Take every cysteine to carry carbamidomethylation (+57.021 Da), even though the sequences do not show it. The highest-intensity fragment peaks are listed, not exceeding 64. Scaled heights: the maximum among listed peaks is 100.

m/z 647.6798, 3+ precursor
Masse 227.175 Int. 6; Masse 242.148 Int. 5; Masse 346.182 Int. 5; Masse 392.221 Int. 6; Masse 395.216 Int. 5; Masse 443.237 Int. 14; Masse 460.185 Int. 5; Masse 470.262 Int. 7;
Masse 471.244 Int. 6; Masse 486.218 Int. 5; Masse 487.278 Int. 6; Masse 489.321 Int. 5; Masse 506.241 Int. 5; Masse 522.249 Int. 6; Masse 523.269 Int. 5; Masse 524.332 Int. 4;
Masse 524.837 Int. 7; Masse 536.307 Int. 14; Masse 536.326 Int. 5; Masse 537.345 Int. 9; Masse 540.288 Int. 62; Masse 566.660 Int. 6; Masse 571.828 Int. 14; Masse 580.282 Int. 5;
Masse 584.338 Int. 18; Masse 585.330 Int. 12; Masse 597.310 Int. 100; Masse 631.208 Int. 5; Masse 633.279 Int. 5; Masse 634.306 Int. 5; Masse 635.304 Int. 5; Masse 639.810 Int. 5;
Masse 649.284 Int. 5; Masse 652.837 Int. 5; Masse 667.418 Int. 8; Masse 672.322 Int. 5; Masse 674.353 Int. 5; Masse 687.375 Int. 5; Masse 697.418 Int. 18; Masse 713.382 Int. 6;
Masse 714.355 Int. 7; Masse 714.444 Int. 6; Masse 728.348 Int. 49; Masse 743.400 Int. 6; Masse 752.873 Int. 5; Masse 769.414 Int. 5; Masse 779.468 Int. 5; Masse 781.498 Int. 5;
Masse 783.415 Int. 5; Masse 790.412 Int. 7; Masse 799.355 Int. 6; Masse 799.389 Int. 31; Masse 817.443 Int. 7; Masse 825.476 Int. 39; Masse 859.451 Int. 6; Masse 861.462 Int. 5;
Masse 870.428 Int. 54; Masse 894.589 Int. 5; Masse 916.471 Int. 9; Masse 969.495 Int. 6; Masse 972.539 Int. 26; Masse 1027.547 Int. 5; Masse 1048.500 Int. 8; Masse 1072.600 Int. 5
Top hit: IILEDIQFVAAMGPPGGGR - 0.99
Modified residues: none
Elemental formula: C87H141N23O25S
Theoretical neutral mass: 1940.0190 Da
Annotated peaks: y4 = 346.182, y5 = 443.237, y6 = 540.288, y7 = 597.310, y8 = 728.348, y9 = 799.389, y10 = 870.428, y11 = 969.495, b2 = 227.175, b5 = 584.338, b6 = 697.418, b7 = 825.476, b8 = 972.539, y6-NH3 = 523.269, y7-NH3 = 580.282, internal-ILED = 471.244, internal-EDIQ = 486.218

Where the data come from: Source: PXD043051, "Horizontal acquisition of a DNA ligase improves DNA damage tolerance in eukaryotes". Biological source: Adineta vaga. Conditions of this sample: material: whole animal soluble protein extract. The sample was digested using trypsin. For these measurements the instrument was timsTOF Pro.